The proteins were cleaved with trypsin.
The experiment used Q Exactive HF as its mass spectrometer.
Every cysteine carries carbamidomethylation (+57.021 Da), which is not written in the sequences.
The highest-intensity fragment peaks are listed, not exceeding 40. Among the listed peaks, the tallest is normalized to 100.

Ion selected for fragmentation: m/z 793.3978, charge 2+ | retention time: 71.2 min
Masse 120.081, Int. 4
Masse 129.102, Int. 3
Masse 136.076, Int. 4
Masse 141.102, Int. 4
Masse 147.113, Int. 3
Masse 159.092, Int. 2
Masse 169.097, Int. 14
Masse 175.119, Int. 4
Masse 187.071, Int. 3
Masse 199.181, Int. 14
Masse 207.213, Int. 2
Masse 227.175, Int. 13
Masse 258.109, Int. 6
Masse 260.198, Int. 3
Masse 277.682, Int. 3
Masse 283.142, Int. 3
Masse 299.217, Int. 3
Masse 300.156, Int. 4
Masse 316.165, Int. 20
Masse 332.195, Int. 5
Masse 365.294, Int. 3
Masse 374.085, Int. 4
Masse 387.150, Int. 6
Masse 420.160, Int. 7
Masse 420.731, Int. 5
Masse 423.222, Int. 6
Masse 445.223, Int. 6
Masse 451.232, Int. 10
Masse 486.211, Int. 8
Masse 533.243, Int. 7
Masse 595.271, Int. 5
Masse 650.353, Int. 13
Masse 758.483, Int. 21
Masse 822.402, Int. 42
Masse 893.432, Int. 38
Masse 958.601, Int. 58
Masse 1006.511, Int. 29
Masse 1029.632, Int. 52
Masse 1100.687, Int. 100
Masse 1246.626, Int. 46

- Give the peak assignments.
  m/z 147.113: y1
m/z 423.222: y3
m/z 650.353: y5
m/z 822.402: y7
m/z 893.432: y8
m/z 1006.511: y9
m/z 169.097: b2
m/z 316.165: b3
m/z 129.102: y1-H2O
m/z 141.102: a2
m/z 120.081: F immonium
m/z 136.076: Y immonium

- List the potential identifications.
  1. PAFYTLAGDNLFEK (very strong)

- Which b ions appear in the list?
  b2 and b3.